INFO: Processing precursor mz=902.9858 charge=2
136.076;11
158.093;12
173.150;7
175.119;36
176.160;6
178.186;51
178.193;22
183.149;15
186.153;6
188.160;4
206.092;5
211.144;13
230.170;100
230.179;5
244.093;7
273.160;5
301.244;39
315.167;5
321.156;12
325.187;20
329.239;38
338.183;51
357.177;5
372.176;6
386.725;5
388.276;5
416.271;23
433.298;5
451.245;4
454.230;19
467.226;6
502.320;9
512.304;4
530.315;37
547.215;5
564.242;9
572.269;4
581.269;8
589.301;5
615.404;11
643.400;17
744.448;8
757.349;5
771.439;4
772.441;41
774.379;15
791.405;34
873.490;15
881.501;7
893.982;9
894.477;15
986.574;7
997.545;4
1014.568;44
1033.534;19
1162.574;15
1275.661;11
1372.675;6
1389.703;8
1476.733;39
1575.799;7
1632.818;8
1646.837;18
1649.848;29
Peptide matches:
- (tmt)-VSNLEELPLNEYR, 99%
Formula: C77[13C]4H130N19[15N]O26
Precursor mass error: +0.0 ppm
Intensity explained: 77%
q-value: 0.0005
Source protein: Ferroptosis suppressor protein 1 (AIFM2, Q9BRQ8)
Position in protein: 209-221
Species: Homo sapiens
What each peak is: 136.076 = Y immonium, 158.093 = y1-NH3, 175.119 = y1, 183.149 = internal-LP-CO, 211.144 = internal-LP, 230.170 = whole tag, 244.093 = internal-NE, 301.244 = a1, 315.167 = internal-SNL, 321.156 = y2-NH3, 325.187 = internal-PLN, 329.239 = b1, 338.183 = y2, 357.177 = internal-NLE, 372.176 = internal-LEE, 388.276 = a2, 416.271 = b2, 454.230 = internal-PLNE, 467.226 = y3, 502.320 = a3, 512.304 = b3-H2O, 530.315 = b3, 564.242 = y4-NH3, 581.269 = y4, 615.404 = a4, 643.400 = b4, 744.448 = a5, 772.441 = b5, 774.379 = y6-NH3, 791.405 = y6, 893.982 = p-H2O 2+, 894.477 = p-NH3 2+, 986.574 = a7, 997.545 = b7-NH3, 1014.568 = b7, 1033.534 = y8, 1162.574 = y9, 1275.661 = y10, 1372.675 = y11-NH3, 1389.703 = y11, 1476.733 = y12

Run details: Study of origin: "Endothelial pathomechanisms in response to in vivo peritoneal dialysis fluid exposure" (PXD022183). The biological material was derived from Homo sapiens. Proteins were proteolysed with trypsin. Recorded with HCD fragmentation (instrument: Q Exactive).